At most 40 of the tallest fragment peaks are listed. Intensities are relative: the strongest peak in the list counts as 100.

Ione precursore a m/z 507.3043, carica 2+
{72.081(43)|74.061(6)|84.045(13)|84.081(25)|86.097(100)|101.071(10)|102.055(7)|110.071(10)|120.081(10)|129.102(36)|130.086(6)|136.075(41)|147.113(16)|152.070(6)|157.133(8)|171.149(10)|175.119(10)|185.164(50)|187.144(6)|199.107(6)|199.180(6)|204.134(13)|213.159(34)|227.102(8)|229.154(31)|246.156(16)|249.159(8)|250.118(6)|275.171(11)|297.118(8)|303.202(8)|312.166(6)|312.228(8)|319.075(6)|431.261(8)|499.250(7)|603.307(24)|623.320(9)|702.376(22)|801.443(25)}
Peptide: IVVVGDGAVGK
Confidence: very strong
Could also be: none
Modifications: none; Formula: C45H80N12O14; Calculated monoisotopic mass: 1012.5917 Da; Precursor mass error: +2.3 ppm; Cleavages seen: 7 of 10; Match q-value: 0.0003; Protein match: GTP-binding protein RHO4 (RHO4, Q00246); Protein's organism: Saccharomyces cerevisiae; Neutral mass: 1012.594 Da
Peak annotations:
{72.081(43) imm V|74.061(6) none|84.045(13) none|84.081(25) imm K-NH3|86.097(100) imm L/I|101.071(10) none|102.055(7) none|110.071(10) none|120.081(10) none|129.102(36) y1-H2O|130.086(6) y1-NH3|136.075(41) none|147.113(16) y1|152.070(6) none|157.133(8) none|171.149(10) none|175.119(10) none|185.164(50) a2|187.144(6) none|199.107(6) none|199.180(6) none|204.134(13) y2|213.159(34) b2|227.102(8) none|229.154(31) none|246.156(16) none|249.159(8) none|250.118(6) none|275.171(11) none|297.118(8) none|303.202(8) y3|312.166(6) none|312.228(8) b3|319.075(6) none|431.261(8) y5|499.250(7) none|603.307(24) y7|623.320(9) none|702.376(22) y8|801.443(25) y9}

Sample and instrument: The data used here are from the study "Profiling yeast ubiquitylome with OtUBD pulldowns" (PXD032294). Sample organism: Saccharomyces cerevisiae. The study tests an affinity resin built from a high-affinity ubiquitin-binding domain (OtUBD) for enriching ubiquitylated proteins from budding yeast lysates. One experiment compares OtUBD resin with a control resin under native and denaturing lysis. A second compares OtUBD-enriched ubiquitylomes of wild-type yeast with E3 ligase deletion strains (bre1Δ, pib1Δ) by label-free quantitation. Sample conditions: material: whole cell lysate, affinity pulldown eluate; medium: YPD; time: mid-exponential phase. Enzymatic digestion was performed using trypsin. Note that the instrument was Q Exactive.